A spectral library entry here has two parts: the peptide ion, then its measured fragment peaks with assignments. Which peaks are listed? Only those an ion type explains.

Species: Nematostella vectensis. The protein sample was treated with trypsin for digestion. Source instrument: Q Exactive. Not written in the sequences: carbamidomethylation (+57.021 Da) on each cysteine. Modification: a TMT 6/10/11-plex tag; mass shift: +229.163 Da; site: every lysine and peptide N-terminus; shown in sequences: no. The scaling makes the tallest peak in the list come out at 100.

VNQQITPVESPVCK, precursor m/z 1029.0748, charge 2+
169.1328[5] (internal-PV-28)
197.1279[5] (internal-PV)
230.1694[100] (cleaved tag)
243.1079[4] (internal-NQ)
301.2427[22] (a1)
329.2375[26] (b1)
371.1658[5] (internal-NQQ)
376.2746[27] (y1)
413.2012[4] (internal-PVES)
443.2802[20] (b2)
536.3046[35] (y2)
543.3429[11] (a3)
571.3381[23] (b3)
635.3735[3] (y3)
671.4014[14] (a4)
699.3965[51] (b4)
732.4249[45] (y4)
784.4838[9] (a5)
812.4797[32] (b5)
819.4558[28] (y5)
885.5310[6] (a6)
895.5208[3] (b6-18)
913.5271[36] (b6)
948.4989[13] (y6)
1020.5675[10] (precursor-17^2)
1109.6509[6] (b8)
1144.6194[42] (y8)
1238.6903[8] (b9)
1245.6681[17] (y9)
1325.7235[5] (b10)
1358.7509[7] (y10)
P(correct): 99%